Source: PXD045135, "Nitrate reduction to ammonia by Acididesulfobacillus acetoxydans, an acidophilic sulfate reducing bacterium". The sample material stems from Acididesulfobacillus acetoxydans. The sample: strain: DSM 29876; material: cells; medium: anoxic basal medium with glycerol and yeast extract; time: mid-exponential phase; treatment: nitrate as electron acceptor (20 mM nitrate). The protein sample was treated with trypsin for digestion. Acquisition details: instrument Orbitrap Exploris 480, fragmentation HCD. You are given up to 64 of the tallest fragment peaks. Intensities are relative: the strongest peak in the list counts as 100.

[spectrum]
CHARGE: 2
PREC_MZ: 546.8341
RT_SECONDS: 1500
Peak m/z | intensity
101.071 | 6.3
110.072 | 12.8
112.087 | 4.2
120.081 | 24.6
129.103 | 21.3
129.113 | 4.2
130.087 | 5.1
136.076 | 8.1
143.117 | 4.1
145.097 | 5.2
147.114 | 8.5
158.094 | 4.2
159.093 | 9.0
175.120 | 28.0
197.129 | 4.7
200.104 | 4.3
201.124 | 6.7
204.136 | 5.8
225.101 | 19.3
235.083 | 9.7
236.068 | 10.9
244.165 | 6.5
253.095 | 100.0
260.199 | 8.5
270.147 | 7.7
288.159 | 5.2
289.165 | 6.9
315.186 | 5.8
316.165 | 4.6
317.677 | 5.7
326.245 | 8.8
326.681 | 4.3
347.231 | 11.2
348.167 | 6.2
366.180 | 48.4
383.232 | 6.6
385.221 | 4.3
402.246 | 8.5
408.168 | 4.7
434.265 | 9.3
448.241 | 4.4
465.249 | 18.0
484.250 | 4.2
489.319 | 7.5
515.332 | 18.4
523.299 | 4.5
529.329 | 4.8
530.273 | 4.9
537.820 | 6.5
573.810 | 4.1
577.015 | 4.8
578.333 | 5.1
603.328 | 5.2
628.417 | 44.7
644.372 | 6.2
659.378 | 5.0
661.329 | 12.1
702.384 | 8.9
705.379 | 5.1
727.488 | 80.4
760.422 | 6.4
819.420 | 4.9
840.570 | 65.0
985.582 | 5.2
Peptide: DHLVLLLNR
P(correct): 0.99
Chemical formula: C49H85N15O13; Calculated mass: 1091.6451 Da; Matched intensity: 63%; Backbone bonds with an ion: 8 of 8; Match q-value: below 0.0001; From protein: Bacterial extracellular solute-binding protein, family 5, conserved site (DEACI_0594, A0A8S0W1U8); Protein positions: 93-101; Species: Acididesulfobacillus acetoxydans; Order not fixed by the main ion series: none
Fragment assignments:
mz,ion
110.072,immonium H
112.087,immonium R-NH3
129.113,immonium R
158.094,y1-NH3
175.120,y1
225.101,a2
235.083,b2-H2O
253.095,b2
289.165,y2
326.245,int. LVL
348.167,b3-H2O
366.180,b3
385.221,y3-NH3
402.246,y3
465.249,b4
489.319,y8²⁺
515.332,y4
578.333,b5
628.417,y5
727.488,y6
840.570,y7